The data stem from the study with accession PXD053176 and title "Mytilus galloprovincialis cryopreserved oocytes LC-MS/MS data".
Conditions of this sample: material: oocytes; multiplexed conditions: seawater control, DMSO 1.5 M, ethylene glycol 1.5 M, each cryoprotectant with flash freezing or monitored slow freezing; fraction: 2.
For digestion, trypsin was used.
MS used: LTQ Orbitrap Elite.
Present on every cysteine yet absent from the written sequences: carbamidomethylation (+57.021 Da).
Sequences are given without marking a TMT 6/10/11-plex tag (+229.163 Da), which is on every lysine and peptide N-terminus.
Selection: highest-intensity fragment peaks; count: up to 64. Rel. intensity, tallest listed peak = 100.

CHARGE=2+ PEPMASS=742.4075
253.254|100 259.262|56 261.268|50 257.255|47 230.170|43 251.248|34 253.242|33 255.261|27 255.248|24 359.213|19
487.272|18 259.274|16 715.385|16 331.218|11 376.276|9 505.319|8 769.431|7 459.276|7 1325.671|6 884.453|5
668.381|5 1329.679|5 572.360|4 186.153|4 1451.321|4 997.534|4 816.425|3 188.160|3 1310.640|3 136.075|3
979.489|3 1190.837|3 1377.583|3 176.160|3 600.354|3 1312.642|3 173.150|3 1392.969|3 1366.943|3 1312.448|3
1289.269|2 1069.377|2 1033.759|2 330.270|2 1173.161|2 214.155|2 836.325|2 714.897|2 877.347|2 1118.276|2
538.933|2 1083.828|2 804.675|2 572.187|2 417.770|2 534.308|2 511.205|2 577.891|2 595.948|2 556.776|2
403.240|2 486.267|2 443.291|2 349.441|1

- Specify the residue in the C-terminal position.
  Lysine, i.e. K.

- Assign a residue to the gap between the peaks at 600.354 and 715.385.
  The spacing comes out at 115.031. That corresponds to aspartate (D), residue mass 115.027.

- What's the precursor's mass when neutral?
  Applying (m/z − 1.00728) × 2 yields 1482.800 Da.

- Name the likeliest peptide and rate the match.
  {"EQIDTYEK": "99%"}

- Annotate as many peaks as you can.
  [(136.075, "imm(Y)"), (230.170, "tag ion"), (331.218, "a1"), (359.213, "b1"), (376.276, "y1"), (459.276, "a2"), (487.272, "b2"), (505.319, "y2"), (572.360, "a3"), (600.354, "b3"), (668.381, "y3"), (715.385, "b4"), (769.431, "y4"), (816.425, "b5"), (884.453, "y5"), (979.489, "b6"), (997.534, "y6")]

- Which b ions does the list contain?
  b1, b2, b3, b4, b5 and b6.

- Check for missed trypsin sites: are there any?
  It has none.

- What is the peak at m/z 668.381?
  m/z 668.381 corresponds to y3, i.e. the last 3 residues (YEK), charge 1+.